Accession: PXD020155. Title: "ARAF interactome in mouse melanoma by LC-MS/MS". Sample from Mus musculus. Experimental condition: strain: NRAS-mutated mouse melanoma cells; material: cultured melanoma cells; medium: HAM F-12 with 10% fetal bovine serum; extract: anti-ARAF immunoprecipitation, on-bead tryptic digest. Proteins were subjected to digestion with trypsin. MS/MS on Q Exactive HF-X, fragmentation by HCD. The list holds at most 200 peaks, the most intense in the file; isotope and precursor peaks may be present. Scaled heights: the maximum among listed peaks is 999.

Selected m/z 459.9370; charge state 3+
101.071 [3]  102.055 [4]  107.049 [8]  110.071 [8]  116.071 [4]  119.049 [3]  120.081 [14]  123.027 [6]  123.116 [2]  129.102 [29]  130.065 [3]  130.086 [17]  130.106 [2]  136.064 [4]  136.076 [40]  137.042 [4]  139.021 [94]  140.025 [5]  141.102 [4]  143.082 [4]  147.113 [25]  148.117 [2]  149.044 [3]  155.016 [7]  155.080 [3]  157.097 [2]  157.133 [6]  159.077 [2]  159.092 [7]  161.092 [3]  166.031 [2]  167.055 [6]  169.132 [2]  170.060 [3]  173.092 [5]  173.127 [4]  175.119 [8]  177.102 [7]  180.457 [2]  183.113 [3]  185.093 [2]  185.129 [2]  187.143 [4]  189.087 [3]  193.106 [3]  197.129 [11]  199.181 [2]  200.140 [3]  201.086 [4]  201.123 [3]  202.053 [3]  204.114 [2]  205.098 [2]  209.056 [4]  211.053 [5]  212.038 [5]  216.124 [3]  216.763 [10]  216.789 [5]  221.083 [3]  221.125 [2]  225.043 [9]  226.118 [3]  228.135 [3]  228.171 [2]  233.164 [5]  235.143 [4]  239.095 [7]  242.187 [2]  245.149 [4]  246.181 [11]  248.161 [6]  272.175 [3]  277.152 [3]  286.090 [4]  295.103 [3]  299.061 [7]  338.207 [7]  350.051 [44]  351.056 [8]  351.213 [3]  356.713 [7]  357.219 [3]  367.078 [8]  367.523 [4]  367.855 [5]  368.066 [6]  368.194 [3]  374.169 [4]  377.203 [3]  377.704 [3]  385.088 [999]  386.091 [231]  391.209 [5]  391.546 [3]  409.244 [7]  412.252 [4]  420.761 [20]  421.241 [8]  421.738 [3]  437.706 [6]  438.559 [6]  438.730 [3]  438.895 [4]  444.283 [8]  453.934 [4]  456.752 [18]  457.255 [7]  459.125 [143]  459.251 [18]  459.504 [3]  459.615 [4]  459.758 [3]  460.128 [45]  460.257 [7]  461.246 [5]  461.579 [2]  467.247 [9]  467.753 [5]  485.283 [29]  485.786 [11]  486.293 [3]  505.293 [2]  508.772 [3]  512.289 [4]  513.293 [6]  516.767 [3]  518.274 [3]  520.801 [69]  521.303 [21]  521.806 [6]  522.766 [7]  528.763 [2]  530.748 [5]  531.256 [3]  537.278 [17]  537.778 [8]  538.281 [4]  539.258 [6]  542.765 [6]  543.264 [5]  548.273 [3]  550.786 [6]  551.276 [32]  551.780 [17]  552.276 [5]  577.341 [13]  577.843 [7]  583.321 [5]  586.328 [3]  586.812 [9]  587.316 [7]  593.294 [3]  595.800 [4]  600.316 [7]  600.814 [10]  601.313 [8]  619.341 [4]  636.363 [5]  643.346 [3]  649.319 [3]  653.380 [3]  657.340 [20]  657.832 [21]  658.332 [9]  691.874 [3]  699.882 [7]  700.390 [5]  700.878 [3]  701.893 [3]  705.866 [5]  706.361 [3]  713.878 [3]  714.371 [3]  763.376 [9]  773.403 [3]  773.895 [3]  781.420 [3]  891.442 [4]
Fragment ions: y1 147.113, y7^2+ 420.761, y8^2+ 485.283, y9^2+ 520.801, y10^2+ 577.341, b3 338.207, b4 409.244, y1-H2O 129.102, y1-NH3 130.086, y5-NH3 653.380, y7-NH3^2+ 412.252, y9-NH3^2+ 512.289, a2 197.129, precursor-H2O^3+ 453.934, imm. Q 101.071, imm. E 102.055, y1-H2O isotope 130.106, y1 isotope 148.117, y8^2+ isotope 485.786, y9^2+ isotope 521.303, y9^2+ 2nd isotope 521.806, y10^2+ isotope 577.843
Suggested sequence: (-17.03)-QLLAEGINRPRK (confidence 0.90)
Chemical formula: C60H104N20O17; Precursor mass error: +0.2 ppm; Taxon: Mus musculus; Measured neutral mass: 1376.789 Da